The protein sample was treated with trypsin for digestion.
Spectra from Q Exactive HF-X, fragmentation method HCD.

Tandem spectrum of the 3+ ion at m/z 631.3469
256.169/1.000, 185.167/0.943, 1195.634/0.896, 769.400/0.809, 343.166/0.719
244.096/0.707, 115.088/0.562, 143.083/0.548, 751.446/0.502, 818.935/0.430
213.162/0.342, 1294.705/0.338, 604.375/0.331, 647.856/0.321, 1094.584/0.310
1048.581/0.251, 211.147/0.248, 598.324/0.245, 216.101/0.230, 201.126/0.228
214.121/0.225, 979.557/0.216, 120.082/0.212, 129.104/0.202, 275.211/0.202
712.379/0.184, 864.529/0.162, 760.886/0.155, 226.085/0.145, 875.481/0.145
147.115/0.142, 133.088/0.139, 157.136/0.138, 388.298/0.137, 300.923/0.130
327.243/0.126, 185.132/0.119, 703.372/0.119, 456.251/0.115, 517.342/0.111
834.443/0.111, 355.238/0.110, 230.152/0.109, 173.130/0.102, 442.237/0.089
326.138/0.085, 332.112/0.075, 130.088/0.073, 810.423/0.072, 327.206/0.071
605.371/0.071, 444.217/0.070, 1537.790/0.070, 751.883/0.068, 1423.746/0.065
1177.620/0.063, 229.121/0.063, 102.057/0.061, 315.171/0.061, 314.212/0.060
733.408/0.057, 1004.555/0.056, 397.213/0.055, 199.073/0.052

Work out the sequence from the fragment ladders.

The uncharged mass of the precursor at m/z 631.3469 (3+) is 1891.019 Da.

y ladder as read from the C-terminus, with water plus a proton (19.018) as the base:
y1 147.115: +128.097 = K
y2 275.211: +128.096 = K
y3 388.298: +113.087 = L/I
y4 517.342: +129.044 = E
y5 604.375: +87.033 = S
y6 751.446: +147.071 = F
y7 864.529: +113.083 = L/I
y8 979.557: +115.028 = D
y9 1094.584: +115.027 = D
y10 1195.634: +101.050 = T
y11 1294.705: +99.071 = V
y12 1423.746: +129.041 = E
y13 1537.790: +114.044 = N
Beyond the last y ion, up to the whole peptide (MH+): 354.24 = a gap of unknown composition

Here is the b series, read from the N-terminus and starting from a proton (1.007):
b2 143.083: +142.076 = tentatively A + A
b3 256.169: +113.086 = L/I
b4 355.238: +99.069 = V
b6 598.324: +243.086 = a gap that fits D + Q, or E + N, or G + W (order open)

Sequence with mass gaps: {142.076}LVNEVTDDLFSELKK. Read L as L or I.

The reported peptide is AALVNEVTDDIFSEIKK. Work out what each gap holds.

AA accounts for the 142.076 gap (calc. 142.074).
Peptide mass: 1890.994 Da (calculated).

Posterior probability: 99%
Fragment annotation: 256.17: b3, 185.17: internal LV-CO, 1195.63: y10, 769.40: y13(2+), 343.17: internal VNE, 244.10: internal NE, 115.09: a2, 143.08: b2, 751.45: y6, 818.94: y14(2+), 213.16: internal LV, 1294.71: y11, 604.38: y5, 647.86: y11(2+), 1094.58: y9, 598.32: b6, 216.10: internal NE-CO, 201.13: internal VT, 214.12: internal VN, 979.56: y8, 120.08: immonium F, 129.10: y1-H2O, 275.21: y2, 712.38: y12(2+), 864.53: y7, 760.89: y13-NH3(2+), 226.09: internal NE-H2O, 875.48: y15(2+), 147.12: y1, 157.14: internal AL-CO, 388.30: y3, 327.24: a4, 185.13: internal AL, 703.37: y12-H2O(2+), 456.25: internal LVNE, 517.34: y4, 355.24: b4, 173.13: internal VT-CO, 442.24: internal VNEV, 332.11: internal TDD, 130.09: y1-NH3, 810.42: y14-NH3(2+), 327.21: internal LVN, 444.22: internal NEVT, 1537.79: y13, 1423.75: y12, 1177.62: y10-H2O, 229.12: internal EV, 102.06: immonium E